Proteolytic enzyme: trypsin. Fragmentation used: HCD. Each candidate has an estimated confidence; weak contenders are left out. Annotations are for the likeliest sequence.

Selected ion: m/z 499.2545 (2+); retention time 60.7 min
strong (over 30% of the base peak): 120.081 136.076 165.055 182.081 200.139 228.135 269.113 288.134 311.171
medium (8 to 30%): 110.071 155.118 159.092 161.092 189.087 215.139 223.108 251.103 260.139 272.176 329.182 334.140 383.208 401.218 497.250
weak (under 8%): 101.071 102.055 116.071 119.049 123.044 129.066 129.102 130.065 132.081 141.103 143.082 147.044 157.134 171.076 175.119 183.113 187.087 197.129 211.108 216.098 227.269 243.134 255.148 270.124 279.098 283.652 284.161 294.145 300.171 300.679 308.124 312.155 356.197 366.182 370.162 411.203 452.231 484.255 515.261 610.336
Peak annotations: {"y1 +Y": 182.08, "y2 +S": 269.11, "y3 +T": 370.16, "b2 +NL": 228.14, "b3 +T": 329.18, "b4 +W": 515.26, "y2-H2O": 251.10, "b2-NH3": 211.11, "b3-H2O": 311.17, "b3-NH3": 312.16, "b4-H2O": 497.25, "b5-H2O": 610.34, "a2": 200.14, "int(TS-CO)": 161.09, "int(TS-H2O)": 171.08, "int(TS)": 189.09, "int(LT-H2O)": 197.13, "int(LT)": 215.14, "int(TW-CO)": 260.14, "int(TW-H2O)": 270.12, "int(WI-CO)": 272.18, "int(TW)": 288.13, "int(WI)": 300.17, "int(LTW-H2O)": 383.21, "int(LTW)": 401.22, "Y immonium": 136.08, "W immonium": 159.09}
Candidate: NLTWITSY (confidence 0.99)
Modified residues: none | Monoisotopic mass: 996.4916 Da | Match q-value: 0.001 | Measured neutral mass: 996.494 Da